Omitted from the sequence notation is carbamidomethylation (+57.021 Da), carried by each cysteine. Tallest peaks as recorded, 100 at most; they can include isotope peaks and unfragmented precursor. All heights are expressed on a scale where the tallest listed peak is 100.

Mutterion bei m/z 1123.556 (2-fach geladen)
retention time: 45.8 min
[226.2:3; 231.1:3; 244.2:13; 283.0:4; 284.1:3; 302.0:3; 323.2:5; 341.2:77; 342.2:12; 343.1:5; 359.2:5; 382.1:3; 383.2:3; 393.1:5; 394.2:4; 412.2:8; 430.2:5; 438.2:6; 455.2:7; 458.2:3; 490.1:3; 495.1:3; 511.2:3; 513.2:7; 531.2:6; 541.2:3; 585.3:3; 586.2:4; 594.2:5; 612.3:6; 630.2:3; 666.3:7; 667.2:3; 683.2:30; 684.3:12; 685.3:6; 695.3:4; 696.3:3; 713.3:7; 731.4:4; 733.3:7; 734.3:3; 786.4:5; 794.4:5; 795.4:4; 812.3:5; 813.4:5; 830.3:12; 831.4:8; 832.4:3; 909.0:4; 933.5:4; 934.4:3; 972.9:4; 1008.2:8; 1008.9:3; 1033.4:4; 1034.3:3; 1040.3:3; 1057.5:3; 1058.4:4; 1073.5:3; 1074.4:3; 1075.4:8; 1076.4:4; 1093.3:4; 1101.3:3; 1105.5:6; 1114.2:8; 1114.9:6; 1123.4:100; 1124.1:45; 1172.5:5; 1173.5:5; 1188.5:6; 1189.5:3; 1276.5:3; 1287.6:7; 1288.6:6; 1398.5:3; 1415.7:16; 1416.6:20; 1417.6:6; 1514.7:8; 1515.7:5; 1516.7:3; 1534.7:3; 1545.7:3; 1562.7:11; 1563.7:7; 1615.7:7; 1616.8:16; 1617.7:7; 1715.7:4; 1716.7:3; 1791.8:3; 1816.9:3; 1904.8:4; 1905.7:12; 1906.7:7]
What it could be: no reliable match

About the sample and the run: The sample analysed here came from Homo sapiens. The sample: material: skeletal muscle biopsy; clinical group: healthy (no neuromuscular disorder); extract: whole tissue protein lysate, tryptic digest. Cleavage enzyme: trypsin. Acquisition details: instrument Orbitrap Fusion Lumos, fragmentation HCD. Fragment masses are of low resolution, good to about 0.5 m/z.